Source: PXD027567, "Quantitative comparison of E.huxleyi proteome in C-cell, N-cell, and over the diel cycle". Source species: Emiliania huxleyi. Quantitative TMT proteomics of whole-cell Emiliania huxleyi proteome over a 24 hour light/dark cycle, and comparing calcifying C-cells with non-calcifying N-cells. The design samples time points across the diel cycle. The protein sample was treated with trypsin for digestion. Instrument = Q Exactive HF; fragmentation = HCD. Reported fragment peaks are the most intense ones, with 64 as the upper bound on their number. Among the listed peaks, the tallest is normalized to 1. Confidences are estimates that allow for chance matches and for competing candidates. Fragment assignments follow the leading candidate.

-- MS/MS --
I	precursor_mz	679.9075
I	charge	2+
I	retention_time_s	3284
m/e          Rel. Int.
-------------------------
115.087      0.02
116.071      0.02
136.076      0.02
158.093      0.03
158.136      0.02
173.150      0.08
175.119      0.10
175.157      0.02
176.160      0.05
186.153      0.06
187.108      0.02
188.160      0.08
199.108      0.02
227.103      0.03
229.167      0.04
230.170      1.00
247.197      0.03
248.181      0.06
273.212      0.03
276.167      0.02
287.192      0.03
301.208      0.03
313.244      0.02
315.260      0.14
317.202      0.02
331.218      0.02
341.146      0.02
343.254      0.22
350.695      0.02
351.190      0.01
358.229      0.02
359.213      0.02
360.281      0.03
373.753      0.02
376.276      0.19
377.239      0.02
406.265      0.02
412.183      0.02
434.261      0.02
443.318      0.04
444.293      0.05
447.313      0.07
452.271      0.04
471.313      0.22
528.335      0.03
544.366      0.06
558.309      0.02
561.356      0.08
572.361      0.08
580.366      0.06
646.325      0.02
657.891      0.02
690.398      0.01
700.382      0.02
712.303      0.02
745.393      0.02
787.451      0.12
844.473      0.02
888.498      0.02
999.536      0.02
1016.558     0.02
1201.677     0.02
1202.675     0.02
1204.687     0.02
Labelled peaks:
ion	m/z
cleaved tag	230.170
a1	315.260
internal PEN	341.146
b1	343.254
y1	376.276
internal PENA	412.183
a2	443.318
y2	447.313
b2	471.313
a3	544.366
y3	561.356
b3	572.361
y4	690.398
y5	787.451
y6	888.498
y7-NH3	999.536
y7	1016.558
Top candidate: (+229.16)-LQTPENAK(+229.16) (0.99)
PTMs: a TMT 6/10/11-plex tag on the N-terminus and a TMT 6/10/11-plex tag on K8 | Theoretical neutral mass: 1357.7971 Da | Cleavages seen: 7 of 7 | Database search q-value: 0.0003 | Species: Emiliania huxleyi | Neutral mass: 1357.800 Da | Stretches of unproven order: none